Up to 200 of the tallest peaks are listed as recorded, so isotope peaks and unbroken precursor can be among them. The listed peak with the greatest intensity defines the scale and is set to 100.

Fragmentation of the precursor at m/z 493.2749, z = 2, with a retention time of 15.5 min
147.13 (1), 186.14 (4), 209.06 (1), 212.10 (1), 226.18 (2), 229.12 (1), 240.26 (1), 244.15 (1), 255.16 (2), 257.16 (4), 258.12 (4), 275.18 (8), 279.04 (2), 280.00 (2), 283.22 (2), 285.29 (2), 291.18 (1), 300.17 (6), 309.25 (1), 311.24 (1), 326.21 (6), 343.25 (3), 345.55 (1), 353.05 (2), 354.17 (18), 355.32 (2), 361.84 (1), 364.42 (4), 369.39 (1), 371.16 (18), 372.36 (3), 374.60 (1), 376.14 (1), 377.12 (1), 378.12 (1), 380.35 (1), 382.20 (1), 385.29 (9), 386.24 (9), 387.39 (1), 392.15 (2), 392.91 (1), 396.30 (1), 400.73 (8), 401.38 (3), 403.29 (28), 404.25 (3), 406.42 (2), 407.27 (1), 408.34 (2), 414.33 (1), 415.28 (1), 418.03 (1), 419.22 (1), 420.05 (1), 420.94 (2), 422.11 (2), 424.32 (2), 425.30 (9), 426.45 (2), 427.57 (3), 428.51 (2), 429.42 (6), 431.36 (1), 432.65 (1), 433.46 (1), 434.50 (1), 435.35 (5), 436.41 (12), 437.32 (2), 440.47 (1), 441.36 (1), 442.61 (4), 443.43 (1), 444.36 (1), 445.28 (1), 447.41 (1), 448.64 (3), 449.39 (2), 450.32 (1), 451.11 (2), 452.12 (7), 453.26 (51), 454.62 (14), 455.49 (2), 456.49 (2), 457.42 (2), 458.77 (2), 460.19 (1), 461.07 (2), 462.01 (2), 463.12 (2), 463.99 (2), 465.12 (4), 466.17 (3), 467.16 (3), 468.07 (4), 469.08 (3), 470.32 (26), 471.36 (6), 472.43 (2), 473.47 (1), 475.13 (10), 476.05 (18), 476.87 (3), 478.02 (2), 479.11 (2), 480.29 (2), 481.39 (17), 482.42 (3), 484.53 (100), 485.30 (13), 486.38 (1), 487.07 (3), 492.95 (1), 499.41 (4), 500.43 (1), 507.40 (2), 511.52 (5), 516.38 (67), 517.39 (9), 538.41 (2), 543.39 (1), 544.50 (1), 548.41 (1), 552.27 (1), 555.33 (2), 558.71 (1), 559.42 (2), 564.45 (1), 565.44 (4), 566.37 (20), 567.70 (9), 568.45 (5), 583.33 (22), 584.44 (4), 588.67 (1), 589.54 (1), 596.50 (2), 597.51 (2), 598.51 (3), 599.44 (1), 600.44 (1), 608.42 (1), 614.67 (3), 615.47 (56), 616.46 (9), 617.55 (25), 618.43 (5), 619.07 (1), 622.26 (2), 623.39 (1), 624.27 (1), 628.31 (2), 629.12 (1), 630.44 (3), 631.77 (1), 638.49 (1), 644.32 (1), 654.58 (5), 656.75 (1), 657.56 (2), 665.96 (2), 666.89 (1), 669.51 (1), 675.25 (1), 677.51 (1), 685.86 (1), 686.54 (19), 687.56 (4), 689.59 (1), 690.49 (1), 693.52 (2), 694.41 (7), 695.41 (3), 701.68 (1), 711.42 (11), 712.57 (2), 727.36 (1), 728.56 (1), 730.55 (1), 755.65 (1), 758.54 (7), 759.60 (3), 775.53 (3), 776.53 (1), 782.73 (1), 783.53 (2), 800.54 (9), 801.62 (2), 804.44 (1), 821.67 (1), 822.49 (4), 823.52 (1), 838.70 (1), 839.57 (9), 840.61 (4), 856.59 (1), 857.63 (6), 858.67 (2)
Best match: GGANAVLQQK [99%]
Modifications: none
Elemental formula: C41H72N14O14
Bonds covered: 8 of 9
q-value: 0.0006
Ion assignments:
y2 +QK 275.18
y3 +Q 403.29
y4 +L 516.38
y5 +V 615.47
y6 +A 686.54
y7 +N 800.54
y8++ +A 436.41
b3 +GGA 186.14
b4 +N 300.17
b5 +A 371.16
b6 +V 470.32
b7 +L 583.33
b8 +Q 711.42
b9 +Q 839.57
y3-H2O 385.29
y3-NH3 386.24
b5-NH3 354.17
b6-NH3 453.26
b7-H2O 565.44
b7-NH3 566.37
b8-NH3 694.41
b9-NH3 822.49
prec-H2O++ 484.53
b5-NH3 isotope 355.32
y3-NH3 isotope 387.39
y3 isotope 404.25
b6 isotope 471.36
y4 isotope 517.39
b7 isotope 584.44
y5 isotope 616.46
y6 isotope 687.56
b8-NH3 isotope 695.41
b8 isotope 712.57
y7 isotope 801.62
b9-NH3 isotope 823.52
b9 isotope 840.61

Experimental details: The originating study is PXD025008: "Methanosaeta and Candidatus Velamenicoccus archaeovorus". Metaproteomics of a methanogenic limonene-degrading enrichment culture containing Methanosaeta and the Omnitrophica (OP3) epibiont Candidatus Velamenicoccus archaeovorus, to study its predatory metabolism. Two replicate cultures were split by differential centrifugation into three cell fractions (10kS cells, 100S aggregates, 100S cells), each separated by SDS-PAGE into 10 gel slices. Sample details: run type: fraction series; organism: Methanosaeta and Candidatus Velamenicoccus archaeovorus (enrichment culture); material: cells; medium: methanogenic medium with limonene as carbon source; fraction: gel slice 10. Digested with trypsin. Data were collected with CID fragmentation on LTQ Orbitrap Velos. Fragment tolerance: 0.5 m/z.